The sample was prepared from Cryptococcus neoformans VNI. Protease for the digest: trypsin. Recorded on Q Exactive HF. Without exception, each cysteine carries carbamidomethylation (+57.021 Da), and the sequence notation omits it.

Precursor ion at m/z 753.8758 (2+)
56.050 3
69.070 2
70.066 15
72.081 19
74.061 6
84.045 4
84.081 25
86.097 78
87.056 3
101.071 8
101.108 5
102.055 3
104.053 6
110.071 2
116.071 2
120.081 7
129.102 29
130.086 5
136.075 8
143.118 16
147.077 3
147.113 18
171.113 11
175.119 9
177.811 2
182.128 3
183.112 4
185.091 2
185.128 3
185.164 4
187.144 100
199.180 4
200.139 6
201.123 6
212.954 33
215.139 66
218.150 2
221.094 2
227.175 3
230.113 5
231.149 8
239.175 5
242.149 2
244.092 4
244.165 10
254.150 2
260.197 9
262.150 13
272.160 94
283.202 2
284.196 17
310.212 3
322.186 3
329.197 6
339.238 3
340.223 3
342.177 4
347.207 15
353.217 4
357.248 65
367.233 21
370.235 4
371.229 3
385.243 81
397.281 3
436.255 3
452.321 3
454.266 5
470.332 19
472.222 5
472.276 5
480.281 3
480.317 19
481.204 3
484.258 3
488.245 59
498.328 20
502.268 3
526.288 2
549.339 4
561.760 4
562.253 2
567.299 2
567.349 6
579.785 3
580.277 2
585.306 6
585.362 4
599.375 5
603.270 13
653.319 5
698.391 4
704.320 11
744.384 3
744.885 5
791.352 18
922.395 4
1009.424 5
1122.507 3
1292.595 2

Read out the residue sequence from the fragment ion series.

The uncharged mass of the precursor at m/z 753.8758 (2+) is 1505.737 Da.

Reading the y ions from the C-terminus, with water plus a proton (19.018) as the start:
y1 175.119: +156.101 = R
y2 262.150: +87.031 = S
y4 488.245: +226.095 = perhaps E + P (order unknown)
y5 603.270: +115.025 = D
y6 704.320: +101.050 = T
y7 791.352: +87.032 = S
y8 922.395: +131.043 = M
y9 1009.424: +87.029 = S
y10 1122.507: +113.083 = L/I
The gap from the last y ion to the whole peptide (MH+) is 384.24, which corresponds to a gap of unknown composition

b ladder, starting at 1.007 for a proton, read from the N-terminus:
b2 215.139: +214.132 = perhaps L/I + T (order unknown)
b3 272.160: +57.021 = G
b4 385.243: +113.083 = L/I
b5 498.328: +113.085 = L/I
b6 585.362: +87.034 = S

Together the steps give <gap 214.132>GLLSMSTD<gap 226.095>SR, with each open stretch written as its mass. Leu and Ile weigh the same, so both are written L.

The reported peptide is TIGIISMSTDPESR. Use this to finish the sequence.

The gap of 214.132 is TI, calculated 214.132.
The gap of 226.095 is PE, calculated 226.095.
Calculated mass 1505.740 Da; observed 1505.737 Da.

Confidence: 99%
Fragment matches: 70.066 imm P | 74.061 a_1 | 84.045 imm E-H2O | 86.097 imm L/I | 102.055 imm E | 104.053 imm M | 143.118 int IG-CO | 171.113 int IG | 175.119 y_1 | 183.112 int IS-H2O | 187.144 a_2 | 199.180 int II-CO | 201.123 int IS | 215.139 b_2 | 227.175 int II | 244.165 a_3 | 254.150 b_3-H2O | 262.150 y_2 | 272.160 b_3 | 284.196 int IGI | 357.248 a_4 | 367.233 b_4-H2O | 371.229 int GIIS | 385.243 b_4 | 397.281 int IGII | 470.332 a_5 | 480.317 b_5-H2O | 488.245 y_4 | 498.328 b_5 | 561.760 y_10 2+ | 567.349 b_6-H2O | 585.362 b_6 | 603.270 y_5 | 698.391 b_7-H2O | 704.320 y_6 | 791.352 y_7 | 922.395 y_8 | 1009.424 y_9 | 1122.507 y_10